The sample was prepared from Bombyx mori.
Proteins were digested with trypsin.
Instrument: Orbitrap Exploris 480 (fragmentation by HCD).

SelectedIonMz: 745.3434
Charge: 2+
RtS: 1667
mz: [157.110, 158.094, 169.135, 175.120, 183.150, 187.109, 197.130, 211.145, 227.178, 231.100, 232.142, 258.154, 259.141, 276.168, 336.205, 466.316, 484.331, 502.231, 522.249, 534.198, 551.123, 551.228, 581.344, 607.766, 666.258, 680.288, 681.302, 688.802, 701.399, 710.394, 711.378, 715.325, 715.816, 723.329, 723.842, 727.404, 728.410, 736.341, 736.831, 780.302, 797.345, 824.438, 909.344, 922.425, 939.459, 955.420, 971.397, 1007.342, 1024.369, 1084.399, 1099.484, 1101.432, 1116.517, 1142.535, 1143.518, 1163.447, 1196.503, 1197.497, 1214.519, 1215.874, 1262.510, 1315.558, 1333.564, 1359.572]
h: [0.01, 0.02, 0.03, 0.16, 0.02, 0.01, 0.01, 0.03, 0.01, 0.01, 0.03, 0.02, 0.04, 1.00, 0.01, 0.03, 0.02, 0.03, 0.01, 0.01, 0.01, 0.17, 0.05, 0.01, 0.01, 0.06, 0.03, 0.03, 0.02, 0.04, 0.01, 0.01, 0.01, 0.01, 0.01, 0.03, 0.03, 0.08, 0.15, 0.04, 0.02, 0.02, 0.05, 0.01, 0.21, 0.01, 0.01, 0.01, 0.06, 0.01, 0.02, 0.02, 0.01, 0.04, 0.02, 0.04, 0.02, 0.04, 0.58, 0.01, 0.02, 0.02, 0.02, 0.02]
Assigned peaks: {"175.120": "y1 +R", "276.168": "y2 +T", "551.228": "y4 +C[Carbamidomethyl]D", "666.258": "y5 +D", "780.302": "y6 +N", "909.344": "y7 +E", "1024.369": "y8 +D", "688.802": "y11^2 +PVR", "211.145": "b2 +IP", "466.316": "b4 +VR", "581.344": "b5 +D", "710.394": "b6 +E", "824.438": "b7 +N", "939.459": "b8 +D", "1099.484": "b9 +C[Carbamidomethyl]", "1214.519": "b10 +D", "607.766": "b10^2", "1315.558": "b11 +T", "157.110": "y1-H2O", "158.094": "y1-NH3", "259.141": "y2-NH3", "534.198": "y4-NH3", "1007.342": "y8-NH3", "1163.447": "y9-NH3", "1262.510": "y10-NH3", "1359.572": "y11-NH3", "680.288": "y11-NH3^2", "922.425": "b8-NH3", "1196.503": "b10-H2O", "1197.497": "b10-NH3", "183.150": "a2", "736.341": "parent-H2O^2", "736.831": "parent-NH3^2", "169.135": "int(PV-CO)", "197.130": "int(PV)"}
Top candidate: IPVRDENDC[Carbamidomethyl]DTR
Reliability: 99%
Formula: C58H96N20O24S
Calculated mass: 1488.6627 Da
Intensity explained: 86%
Bond coverage: 10 of 11
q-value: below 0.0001
Measured neutral mass: 1488.672 Da
Order not shown by the fragments: V3-R4